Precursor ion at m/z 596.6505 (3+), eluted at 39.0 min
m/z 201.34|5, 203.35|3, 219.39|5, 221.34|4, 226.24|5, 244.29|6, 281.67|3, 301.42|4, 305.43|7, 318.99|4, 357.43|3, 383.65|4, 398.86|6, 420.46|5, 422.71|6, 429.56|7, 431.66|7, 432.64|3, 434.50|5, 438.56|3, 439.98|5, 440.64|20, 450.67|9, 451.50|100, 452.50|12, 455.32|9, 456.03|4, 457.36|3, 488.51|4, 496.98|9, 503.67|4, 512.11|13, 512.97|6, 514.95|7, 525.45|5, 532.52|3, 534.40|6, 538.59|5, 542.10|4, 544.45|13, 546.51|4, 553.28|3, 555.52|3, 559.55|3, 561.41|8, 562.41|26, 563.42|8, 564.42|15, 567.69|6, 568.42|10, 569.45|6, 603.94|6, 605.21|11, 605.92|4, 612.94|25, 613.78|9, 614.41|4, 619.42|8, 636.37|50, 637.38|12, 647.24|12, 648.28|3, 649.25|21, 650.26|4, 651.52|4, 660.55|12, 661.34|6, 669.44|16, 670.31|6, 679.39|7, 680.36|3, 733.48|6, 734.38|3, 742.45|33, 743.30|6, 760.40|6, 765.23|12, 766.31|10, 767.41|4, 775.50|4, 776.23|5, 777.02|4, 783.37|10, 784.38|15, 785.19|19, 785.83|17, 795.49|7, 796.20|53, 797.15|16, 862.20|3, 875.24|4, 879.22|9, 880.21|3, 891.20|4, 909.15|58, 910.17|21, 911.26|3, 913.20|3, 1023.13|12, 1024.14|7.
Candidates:
1. [iTRAQ8plex]-DNDFINEGQK[iTRAQ8plex] [0.50]
2. [iTRAQ8plex]-DNDFLNEGQK[iTRAQ8plex] [0.50]
These differ only by I and L, which have the same mass.
Fragment assignments for the leading candidate:
y1 +K[iTRAQ8plex]: 451.50
y3 +GQ: 636.37
y4 +E: 765.23
y5 +N: 879.22
y5^2: 440.64
y6^2 +I: 496.98
b3 +[iTRAQ8plex]-DND: 649.25
b4 +F: 796.20
b5 +I: 909.15
b5^2: 455.32
b6^2 +N: 512.11
b8^2 +EG: 605.21
b9^2 +Q: 669.44
y1 M+1: 452.50
y3 M+1: 637.38
b3 M+1: 650.26
b4 M+1: 797.15
y5 M+1: 880.21
b5 M+1: 910.17

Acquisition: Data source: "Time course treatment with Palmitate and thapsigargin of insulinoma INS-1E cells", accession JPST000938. Sample species: Rattus rattus. Conditions of this sample: material: INS-1E insulinoma cells; strain: INS-1E. The digestion used trypsin. Instrument used: LTQ Orbitrap Velos. Fragmentation used: CID. Fragments were measured at unit resolution, so match them within 0.5 m/z.